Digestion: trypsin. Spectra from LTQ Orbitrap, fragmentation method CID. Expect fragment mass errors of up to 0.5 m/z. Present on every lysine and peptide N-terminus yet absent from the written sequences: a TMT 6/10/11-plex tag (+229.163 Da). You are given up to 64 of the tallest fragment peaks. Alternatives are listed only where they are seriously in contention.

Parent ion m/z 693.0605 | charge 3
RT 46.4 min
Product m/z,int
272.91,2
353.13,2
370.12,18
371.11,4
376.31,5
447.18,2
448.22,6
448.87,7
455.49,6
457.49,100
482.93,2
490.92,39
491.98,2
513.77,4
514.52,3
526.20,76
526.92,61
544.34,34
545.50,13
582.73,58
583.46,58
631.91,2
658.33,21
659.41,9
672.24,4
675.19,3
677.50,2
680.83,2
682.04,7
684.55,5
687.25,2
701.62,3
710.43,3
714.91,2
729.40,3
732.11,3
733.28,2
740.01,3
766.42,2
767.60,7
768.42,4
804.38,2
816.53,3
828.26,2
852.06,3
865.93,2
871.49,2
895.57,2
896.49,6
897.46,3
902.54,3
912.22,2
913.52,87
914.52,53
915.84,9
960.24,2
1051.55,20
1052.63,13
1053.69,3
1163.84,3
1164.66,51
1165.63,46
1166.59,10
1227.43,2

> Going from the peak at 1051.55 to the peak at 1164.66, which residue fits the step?
A difference of 113.11 is observed; it matches leucine or isoleucine (L/I), residue mass 113.08.

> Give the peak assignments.
- y1+ +K, 376.31
- y3+ +PA, 544.34
- y4+ +N, 658.33
- y5+ +A, 729.40
- y6+ +S, 816.53
- y7+ +P, 913.52
- y7++, 457.49
- y8++ +I, 513.77
- b7++, 490.92
- b8+ +A, 1051.55
- b8++, 526.20
- b9+ +I, 1164.66
- b9++, 582.73
- b12++ +PSA, 710.43
- y7-H2O+, 895.57
- y7-NH3+, 896.49
- y3+ isotope, 545.50
- y4+ isotope, 659.41
- y7-NH3+ isotope, 897.46
- y7+ isotope, 914.52
- b8+ isotope, 1052.63
- b9+ isotope, 1165.63

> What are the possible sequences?
PEPELNAAIPSANPAK (firm, 99%)

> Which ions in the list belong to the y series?
y1, y3, y4, y5, y6, y7 and y8.

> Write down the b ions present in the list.
b7, b8, b9 and b12.

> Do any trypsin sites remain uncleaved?
No, none.

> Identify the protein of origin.
Programmed cell death 6-interacting protein (PDCD6IP, Q8WUM4), residues 526 to 541.